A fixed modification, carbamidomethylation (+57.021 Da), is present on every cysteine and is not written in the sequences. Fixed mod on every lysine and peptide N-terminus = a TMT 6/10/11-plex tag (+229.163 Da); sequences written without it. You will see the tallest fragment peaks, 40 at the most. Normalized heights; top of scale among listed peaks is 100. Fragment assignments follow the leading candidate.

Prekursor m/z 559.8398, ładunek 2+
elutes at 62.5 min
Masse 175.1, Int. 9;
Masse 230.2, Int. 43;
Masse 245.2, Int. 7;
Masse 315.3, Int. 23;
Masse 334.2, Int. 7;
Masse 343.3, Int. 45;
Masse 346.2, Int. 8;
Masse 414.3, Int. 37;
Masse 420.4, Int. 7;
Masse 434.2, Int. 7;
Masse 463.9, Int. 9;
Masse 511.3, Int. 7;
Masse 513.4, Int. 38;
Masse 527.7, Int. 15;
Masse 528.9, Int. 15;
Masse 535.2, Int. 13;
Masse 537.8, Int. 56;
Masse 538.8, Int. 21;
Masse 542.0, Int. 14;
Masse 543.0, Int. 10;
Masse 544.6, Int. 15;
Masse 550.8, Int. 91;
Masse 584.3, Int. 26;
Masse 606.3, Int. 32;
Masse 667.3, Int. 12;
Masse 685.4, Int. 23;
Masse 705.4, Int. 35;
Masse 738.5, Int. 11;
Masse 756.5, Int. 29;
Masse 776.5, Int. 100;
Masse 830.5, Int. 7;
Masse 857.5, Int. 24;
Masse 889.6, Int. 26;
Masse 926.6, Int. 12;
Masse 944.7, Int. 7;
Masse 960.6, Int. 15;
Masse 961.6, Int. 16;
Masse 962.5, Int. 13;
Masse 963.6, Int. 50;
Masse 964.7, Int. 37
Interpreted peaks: y1 +R at 175.1; y4 +ATS at 434.2; y5 +T at 535.2; y6 +A at 606.3; y7 +V at 705.4; y8 +A at 776.5; b1 +L at 343.3; b2 +A at 414.3; b3 +V at 513.4; b4 +A at 584.3; b5 +T at 685.4; b6 +A at 756.5; b7 +T at 857.5; b8 +S at 944.7; y2-17 at 245.2; y3-17 at 346.2; b6-18 at 738.5; b8-18 at 926.6; a1 at 315.3; parent-18(2+) at 550.8
Possible sequences:
1. LAVATATSR | firm
Mods: only the fixed ones
Molecular formula: C45[13C]4H88N13[15N]O15
Calculated monoisotopic mass: 1117.6658 Da
Precursor error: -0.7 ppm
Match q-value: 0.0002
Protein match: DExH-box ATP-dependent RNA helicase DExH14 (PAPYR_865, A0ABQ8UVX9)
Residues: 2014-2022
Organism: Paratrimastix pyriformis

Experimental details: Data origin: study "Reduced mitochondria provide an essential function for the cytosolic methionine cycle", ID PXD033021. Species of origin: Paratrimastix pyriformis. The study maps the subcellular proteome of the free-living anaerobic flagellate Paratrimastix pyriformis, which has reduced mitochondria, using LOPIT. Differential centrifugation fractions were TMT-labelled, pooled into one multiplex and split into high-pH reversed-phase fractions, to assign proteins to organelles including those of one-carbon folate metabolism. Differential centrifugation fractions (9 pellets plus cytosol); SP3 trypsin digestion; TMT10plex labelling; pooled and high-pH reversed-phase fractionated into 8 fractions; nanoLC on 50 cm EASY-Spray column, Orbitrap Fusion SPS-MS3. Conditions of this sample: material: cells; tmt channels: differential centrifugation subcellular fractions (LOPIT). Digested with trypsin. The spectra come from Orbitrap Fusion, and fragmentation was by CID. Fragment masses are of low resolution, good to about 0.5 m/z.